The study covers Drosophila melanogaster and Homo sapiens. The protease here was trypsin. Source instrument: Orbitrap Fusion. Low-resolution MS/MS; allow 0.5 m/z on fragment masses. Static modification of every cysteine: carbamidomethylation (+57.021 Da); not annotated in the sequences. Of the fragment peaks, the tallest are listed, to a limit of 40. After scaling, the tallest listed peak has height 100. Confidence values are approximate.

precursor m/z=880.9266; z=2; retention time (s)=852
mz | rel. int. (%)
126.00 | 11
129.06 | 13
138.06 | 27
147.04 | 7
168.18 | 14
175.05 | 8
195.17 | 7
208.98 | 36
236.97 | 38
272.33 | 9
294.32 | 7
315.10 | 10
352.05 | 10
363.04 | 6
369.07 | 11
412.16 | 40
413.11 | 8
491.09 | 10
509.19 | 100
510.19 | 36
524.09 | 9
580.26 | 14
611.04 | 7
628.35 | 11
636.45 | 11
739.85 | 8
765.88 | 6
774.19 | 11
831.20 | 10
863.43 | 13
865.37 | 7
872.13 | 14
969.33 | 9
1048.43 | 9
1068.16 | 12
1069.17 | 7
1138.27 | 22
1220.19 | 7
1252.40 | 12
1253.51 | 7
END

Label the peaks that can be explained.
* 129.06 = y(1)-H2O
* 147.04 = y(1)
* 208.98 = a(2)
* 236.97 = b(2)
* 315.10 = y(3)
* 352.05 = b(3)
* 412.16 = y(4)
* 413.11 = y(4) 13C
* 509.19 = y(5)
* 510.19 = y(5) 13C
* 524.09 = b(5)
* 580.26 = y(6)
* 611.04 = b(6)
* 872.13 = precursor-H2O²⁺
* 1252.40 = b(13)
* 1253.51 = b(13) 13C

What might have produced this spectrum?
HVDGDSEAGAELAPPPAK - 99%

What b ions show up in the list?
b2, b3, b5, b6 and b13.